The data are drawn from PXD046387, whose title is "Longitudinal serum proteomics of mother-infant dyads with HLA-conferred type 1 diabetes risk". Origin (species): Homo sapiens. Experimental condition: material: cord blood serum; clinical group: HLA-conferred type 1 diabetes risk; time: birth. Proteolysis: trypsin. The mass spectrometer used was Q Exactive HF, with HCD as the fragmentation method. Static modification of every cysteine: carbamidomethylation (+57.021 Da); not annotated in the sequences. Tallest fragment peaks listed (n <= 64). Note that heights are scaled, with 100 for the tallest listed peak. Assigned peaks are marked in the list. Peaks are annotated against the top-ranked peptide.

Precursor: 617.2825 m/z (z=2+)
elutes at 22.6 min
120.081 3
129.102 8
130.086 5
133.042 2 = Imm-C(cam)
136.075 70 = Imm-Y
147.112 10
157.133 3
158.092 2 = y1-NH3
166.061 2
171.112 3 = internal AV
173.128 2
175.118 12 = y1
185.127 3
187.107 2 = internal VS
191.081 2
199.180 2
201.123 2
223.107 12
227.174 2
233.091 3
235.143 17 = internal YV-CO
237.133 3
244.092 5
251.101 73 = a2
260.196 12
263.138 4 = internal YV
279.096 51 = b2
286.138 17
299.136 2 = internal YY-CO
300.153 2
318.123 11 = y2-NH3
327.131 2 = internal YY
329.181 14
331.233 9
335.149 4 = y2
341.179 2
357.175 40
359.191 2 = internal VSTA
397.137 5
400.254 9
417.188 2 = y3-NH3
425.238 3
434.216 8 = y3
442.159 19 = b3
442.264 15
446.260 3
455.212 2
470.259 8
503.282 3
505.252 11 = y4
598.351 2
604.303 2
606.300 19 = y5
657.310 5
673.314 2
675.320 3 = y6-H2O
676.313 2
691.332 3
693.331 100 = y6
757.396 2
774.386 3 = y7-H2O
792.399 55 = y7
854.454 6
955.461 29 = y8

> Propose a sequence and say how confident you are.
DYYVSTAVCR (high)

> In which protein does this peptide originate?
Secreted phosphoprotein 24 (SPP2, Q13103), residues 108 to 117.

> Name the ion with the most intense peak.
m/z 693.331 corresponds to y6, i.e. the last 6 residues (STAVCR), charge 1+.